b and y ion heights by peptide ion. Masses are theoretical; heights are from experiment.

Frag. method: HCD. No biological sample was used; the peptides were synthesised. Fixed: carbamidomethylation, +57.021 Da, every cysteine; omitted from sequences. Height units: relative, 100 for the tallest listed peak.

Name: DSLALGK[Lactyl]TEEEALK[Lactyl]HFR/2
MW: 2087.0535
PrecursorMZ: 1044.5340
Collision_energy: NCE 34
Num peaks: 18
175.12 45 y1
203.07 11 b2
316.15 68 b3
322.19 13 y2
387.19 72 b4
459.25 34 y3
500.27 6 b5
557.29 12 b6
659.36 27 y4
772.45 17 y5
843.48 32 y6
972.53 29 y7
1101.57 18 y8
1230.61 32 y9
1331.66 100 y10
1531.78 23 y11
1588.80 67 y12
1701.88 18 y13

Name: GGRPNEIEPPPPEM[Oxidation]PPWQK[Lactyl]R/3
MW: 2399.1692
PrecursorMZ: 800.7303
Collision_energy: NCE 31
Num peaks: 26
175.12 88 y1
271.15 38 b3
362.69 13 b7++
368.20 4 b4
427.21 17 b8++
442.24 59 y6++
475.74 28 b9++
482.25 2 b5
524.26 28 b10++
572.79 33 b11++
580.28 27 y8++
611.29 45 b6
621.32 5 b12++
628.81 34 y9++
677.33 38 y10++
724.37 39 b7
725.86 18 y11++
774.39 54 y12++
786.43 10 y5
807.88 5 b15++
853.42 100 b8
856.41 70 b16++
883.48 54 y6
950.47 35 b9
1065.52 4 y17++
1256.61 2 y9

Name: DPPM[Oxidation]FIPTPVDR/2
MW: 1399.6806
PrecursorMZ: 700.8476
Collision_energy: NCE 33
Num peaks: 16
175.12 24 y1
213.09 16 b2
290.15 2 y2
310.14 9 b3
457.18 6 b4
486.27 9 y4
587.31 3 y5
594.81 8 y10++
604.24 8 b5
643.33 11 y11++
684.37 100 y6
717.33 5 b6
797.45 19 y7
944.52 25 y8
1091.56 5 y9
1188.61 19 y10

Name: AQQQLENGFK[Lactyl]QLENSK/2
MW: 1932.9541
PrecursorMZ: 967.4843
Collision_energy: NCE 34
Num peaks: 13
147.11 52 y1
200.10 100 b2
234.14 60 y2
328.16 74 b3
348.19 90 y3
456.22 25 b4
477.23 61 y4
590.31 88 y5
718.37 73 y6
918.49 59 y7
1122.58 72 y9
1236.62 54 y10
1365.66 64 y11

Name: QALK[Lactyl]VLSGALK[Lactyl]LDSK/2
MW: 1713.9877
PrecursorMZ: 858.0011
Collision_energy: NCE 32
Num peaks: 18
147.11 65 y1
200.10 41 b2
234.14 50 y2
313.19 63 b3
349.17 36 y3
462.26 36 y4
662.37 16 y5
725.46 8 b6
775.46 16 y6
869.51 4 b8
903.51 35 y8
940.55 5 b9
990.55 100 y9
1103.63 96 y10
1202.70 89 y11
1253.75 8 b11
1402.82 31 y12
1515.90 4 y13

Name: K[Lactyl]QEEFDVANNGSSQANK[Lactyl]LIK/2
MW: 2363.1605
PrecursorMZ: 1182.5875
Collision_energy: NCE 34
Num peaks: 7
147.11 30 y1
329.18 100 b2
373.28 19 y3
458.22 35 b3
587.27 27 b4
687.44 22 y5
1117.62 31 y10

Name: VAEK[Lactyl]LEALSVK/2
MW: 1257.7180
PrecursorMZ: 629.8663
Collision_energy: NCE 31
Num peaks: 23
147.11 29 y1
171.11 80 b2
246.18 15 y2
300.16 13 b3
323.69 1 y6++
333.21 42 y3
380.23 1 y7++
446.30 21 y4
480.29 19 y8++
500.27 14 b4
517.33 33 y5
544.81 7 y9++
580.33 7 y10++
613.36 5 b5
646.38 72 y6
742.40 4 b6
759.46 100 y7
813.44 2 b7
926.52 2 b8
959.58 43 y8
1088.62 42 y9
1112.62 1 b10
1159.66 19 y10

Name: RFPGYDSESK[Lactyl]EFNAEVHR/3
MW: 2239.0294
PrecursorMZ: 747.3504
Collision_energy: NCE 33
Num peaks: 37
175.12 46 y1
270.65 1 y4++
304.18 27 b2
306.17 4 y5++
311.16 1 b5++
312.18 32 y2
363.19 4 y6++
368.67 3 b6++
411.25 32 y3
412.19 3 b7++
436.72 7 y7++
458.25 14 b4
476.71 1 b8++
501.24 3 y8++
520.23 1 b9++
540.29 33 y4
601.30 6 y9++
611.33 56 y5
620.29 4 b10++
621.31 17 b5
644.82 4 y10++
684.81 7 b11++
709.34 5 y11++
725.37 78 y6
736.34 61 b6
823.37 19 b7
850.88 8 b14++
872.44 100 y7
952.42 58 b8
968.94 1 y16++
1001.48 83 y8
1039.45 56 b9
1201.60 19 y9
1239.56 25 b10
1288.63 19 y10
1368.61 33 b11
1515.68 4 b12

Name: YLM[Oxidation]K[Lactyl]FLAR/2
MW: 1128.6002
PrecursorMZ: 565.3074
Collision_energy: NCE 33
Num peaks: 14
175.12 55 y1
246.16 28 y2
277.15 24 b2
353.72 3 y5++
359.24 26 y3
424.19 12 b3
427.23 19 y6++
483.78 17 y7++
506.31 64 y4
624.31 1 b4
706.42 100 y5
771.37 1 b5
853.46 93 y6
966.54 18 y7

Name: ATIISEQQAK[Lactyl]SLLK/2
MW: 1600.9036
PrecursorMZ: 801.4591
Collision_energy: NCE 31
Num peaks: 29
147.11 27 y1
173.09 23 b2
260.20 17 y2
286.18 54 b3
373.28 10 y3
399.26 16 b4
430.27 1 y7++
460.31 44 y4
486.29 6 b5
494.30 4 y8++
558.82 1 y9++
602.33 3 y10++
615.33 2 b6
658.87 2 y11++
660.43 28 y5
715.42 1 y12++
731.47 34 y6
743.39 6 b7
859.52 21 y7
871.45 1 b8
942.49 2 b9
987.58 31 y8
1116.63 24 y9
1142.61 1 b10
1203.66 100 y10
1316.74 32 y11
1342.72 1 b12
1429.83 2 y12
1455.81 1 b13

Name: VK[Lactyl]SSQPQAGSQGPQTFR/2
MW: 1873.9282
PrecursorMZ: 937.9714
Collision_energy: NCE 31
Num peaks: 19
175.12 100 y1
300.19 31 b2
322.19 4 y2
387.22 16 b3
423.24 6 y3
474.26 7 b4
551.29 1 y4
637.32 15 y12++
648.35 1 y5
705.37 7 y6
827.43 1 b7
920.46 5 y8
977.48 9 y9
1048.52 6 y10
1176.58 1 y11
1273.63 26 y12
1401.69 1 y13
1488.72 2 y14
1575.75 3 y15

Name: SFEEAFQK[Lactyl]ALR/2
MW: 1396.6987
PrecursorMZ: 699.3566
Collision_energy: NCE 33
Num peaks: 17
175.12 36 y1
235.11 59 b2
288.20 17 y2
344.21 1 y5++
359.24 27 y3
364.15 21 b3
417.75 2 y6++
493.19 8 b4
559.36 41 y4
564.23 3 b5
687.41 55 y5
711.30 2 b6
834.48 100 y6
905.52 97 y7
1034.56 88 y8
1110.51 1 b9
1163.61 84 y9

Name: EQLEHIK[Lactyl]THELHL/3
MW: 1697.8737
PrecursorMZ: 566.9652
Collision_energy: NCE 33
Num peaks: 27
132.10 24 y1
258.11 37 b2
269.16 100 y2
324.68 15 y5++
371.19 6 b3
375.20 6 y6++
382.24 25 y3
475.26 27 y7++
511.29 23 y4
531.80 22 y8++
594.80 3 b9++
600.33 88 y9++
637.29 5 b5
648.35 30 y5
659.33 10 b10++
664.85 42 y10++
715.87 6 b11++
721.39 52 y11++
749.39 56 y6
784.40 8 b12++
785.42 6 y12++
949.51 57 y7
950.49 30 b7
1051.54 2 b8
1062.59 30 y8
1199.65 7 y9
1430.73 2 b11